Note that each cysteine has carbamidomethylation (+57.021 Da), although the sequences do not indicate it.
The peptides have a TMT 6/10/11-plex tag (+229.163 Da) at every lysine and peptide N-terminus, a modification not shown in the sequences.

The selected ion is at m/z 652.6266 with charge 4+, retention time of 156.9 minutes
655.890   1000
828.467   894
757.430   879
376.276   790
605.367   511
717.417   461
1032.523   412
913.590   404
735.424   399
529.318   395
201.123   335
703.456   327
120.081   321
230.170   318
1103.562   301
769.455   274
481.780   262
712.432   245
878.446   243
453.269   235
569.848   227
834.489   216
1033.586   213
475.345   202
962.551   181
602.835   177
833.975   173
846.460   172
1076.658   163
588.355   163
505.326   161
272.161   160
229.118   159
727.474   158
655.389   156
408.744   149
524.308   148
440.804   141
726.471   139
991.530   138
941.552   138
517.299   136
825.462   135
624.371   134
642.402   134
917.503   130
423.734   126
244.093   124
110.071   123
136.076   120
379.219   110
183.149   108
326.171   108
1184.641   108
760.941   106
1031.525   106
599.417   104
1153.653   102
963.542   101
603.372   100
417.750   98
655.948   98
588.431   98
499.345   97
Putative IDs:
  DAILDALENLTAEEFKK 0.99
Modifications: only the fixed ones
Elemental formula: C109[13C]12H198N23[15N]3O36
Calculated monoisotopic mass: 2606.4776 Da
Precursor mass error: -0.1 ppm
Bond coverage: 13 of 16
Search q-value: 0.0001
Protein match: PYD and CARD domain containing (PYCARD, A0ABI7YZT8)
Residues: 6-22
Residues whose order the peaks leave open: D1-I3, F15-K16
Identified fragments:
* 655.890 = y7++
* 828.467 = b6
* 757.430 = b5
* 376.276 = y1
* 605.367 = y6++
* 529.318 = b3
* 201.123 = int LD-CO
* 120.081 = imm. F
* 230.170 = intact tag
* 769.455 = y9++
* 712.432 = y8++
* 569.848 = y5++
* 833.975 = y10++
* 505.326 = y4++
* 229.118 = int LD
* 440.804 = y3++
* 941.552 = b7
* 825.462 = y10-NH3++
* 642.402 = b4
* 244.093 = int EN
* 1184.641 = b9
* 760.941 = y9-NH3++

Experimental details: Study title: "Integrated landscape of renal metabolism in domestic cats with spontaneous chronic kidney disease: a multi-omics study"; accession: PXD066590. The sample derives from Felis catus. Conditions of this sample: material: kidney medulla. Digestion was done with trypsin. The peptides were measured on Orbitrap Fusion Lumos.